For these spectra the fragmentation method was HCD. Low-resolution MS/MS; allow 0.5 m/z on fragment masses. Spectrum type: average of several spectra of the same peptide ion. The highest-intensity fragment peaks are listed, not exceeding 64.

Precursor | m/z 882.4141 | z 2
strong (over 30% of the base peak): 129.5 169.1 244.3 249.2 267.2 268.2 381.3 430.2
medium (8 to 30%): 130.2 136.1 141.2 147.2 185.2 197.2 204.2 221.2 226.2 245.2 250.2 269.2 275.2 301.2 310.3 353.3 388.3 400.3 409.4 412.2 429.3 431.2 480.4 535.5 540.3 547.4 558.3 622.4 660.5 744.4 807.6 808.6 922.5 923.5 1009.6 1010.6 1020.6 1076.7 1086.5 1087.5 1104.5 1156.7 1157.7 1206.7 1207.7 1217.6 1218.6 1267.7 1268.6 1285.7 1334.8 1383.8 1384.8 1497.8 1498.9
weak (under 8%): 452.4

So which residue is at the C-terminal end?
K, lysine.

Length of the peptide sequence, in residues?
Peptide length = 14 residues.

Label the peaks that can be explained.
y2	244.3
b2	267.2
b2-H2O	249.2
b3	430.2
y1	147.2
b3-H2O	412.2
y2-H2O	226.2
b4-H2O	540.3
y5	547.4
b4	558.3
y10	1206.7
b8	1104.5
y12	1497.8
immonium Y	136.1
y9	1020.6
y7++	388.3
b3 M+1	431.2
b8-H2O	1086.5
b9	1217.6
y10 M+1	1207.7
y12 M+1	1498.9
y4	400.3
y6	660.5
b5	744.4
b9 M+1	1218.6
y11	1334.8
y1-NH3	130.2

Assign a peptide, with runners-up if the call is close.
EHYQWNMDIFGVPK
Estimated confidence: confident
Runners-up: none

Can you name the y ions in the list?
y1, y2, y4, y5, y6, y7, y9, y10, y11 and y12.

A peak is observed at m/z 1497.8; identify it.
The annotation at m/z 1497.8 is y12, which stands for the last 12 residues (YQWNMDIFGVPK), charge 1+.